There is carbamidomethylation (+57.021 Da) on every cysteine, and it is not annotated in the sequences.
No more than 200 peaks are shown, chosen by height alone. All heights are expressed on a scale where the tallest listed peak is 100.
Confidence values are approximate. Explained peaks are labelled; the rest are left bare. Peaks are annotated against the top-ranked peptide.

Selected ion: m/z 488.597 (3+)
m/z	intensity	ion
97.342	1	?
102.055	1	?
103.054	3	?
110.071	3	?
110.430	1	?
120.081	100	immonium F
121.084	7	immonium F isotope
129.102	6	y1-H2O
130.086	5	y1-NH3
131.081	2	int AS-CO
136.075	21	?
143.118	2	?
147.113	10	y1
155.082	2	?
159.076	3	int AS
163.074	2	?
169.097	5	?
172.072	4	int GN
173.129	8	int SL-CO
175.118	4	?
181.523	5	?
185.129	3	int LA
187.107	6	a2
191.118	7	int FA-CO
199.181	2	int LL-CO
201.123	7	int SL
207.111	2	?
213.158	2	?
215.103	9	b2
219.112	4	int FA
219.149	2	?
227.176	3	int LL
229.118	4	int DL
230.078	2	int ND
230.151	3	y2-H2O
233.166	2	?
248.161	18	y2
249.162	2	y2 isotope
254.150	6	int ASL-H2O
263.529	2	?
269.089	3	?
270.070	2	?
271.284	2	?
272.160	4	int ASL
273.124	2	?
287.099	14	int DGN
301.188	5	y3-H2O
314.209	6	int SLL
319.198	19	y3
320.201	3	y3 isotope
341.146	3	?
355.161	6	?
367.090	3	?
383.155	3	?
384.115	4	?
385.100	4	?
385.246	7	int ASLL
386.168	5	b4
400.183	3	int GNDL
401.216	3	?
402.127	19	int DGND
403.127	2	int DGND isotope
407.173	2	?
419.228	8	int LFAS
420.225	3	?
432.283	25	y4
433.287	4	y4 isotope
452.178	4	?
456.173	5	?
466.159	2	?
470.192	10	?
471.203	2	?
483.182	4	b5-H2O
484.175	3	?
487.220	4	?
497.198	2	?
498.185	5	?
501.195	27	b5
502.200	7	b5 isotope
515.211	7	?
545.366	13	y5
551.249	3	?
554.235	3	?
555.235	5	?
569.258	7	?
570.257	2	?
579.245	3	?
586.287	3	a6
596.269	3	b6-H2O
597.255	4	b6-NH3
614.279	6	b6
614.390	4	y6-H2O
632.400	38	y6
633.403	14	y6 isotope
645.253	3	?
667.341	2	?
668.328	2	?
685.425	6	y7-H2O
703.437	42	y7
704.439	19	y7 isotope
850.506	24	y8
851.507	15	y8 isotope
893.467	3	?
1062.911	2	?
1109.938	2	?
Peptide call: VDGNDLFASLLATK [99%]
Modified residues: none | Chemical formula: C65H106N16O22 | Protein's organism: Toxoplasma gondii | Observed mass: 1462.769 Da | Order not shown by the fragments: V1-D2, G3-N4

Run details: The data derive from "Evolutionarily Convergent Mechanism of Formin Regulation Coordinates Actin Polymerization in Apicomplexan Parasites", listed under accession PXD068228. Source organism: Toxoplasma gondii ME49. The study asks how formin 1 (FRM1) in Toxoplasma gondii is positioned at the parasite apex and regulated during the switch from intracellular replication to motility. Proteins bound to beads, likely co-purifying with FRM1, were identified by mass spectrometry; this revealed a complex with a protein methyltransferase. Sample conditions: strain: ME49; extract: in-gel tryptic digest. Proteins were digested with trypsin. Mass spectrometer used: Orbitrap Eclipse.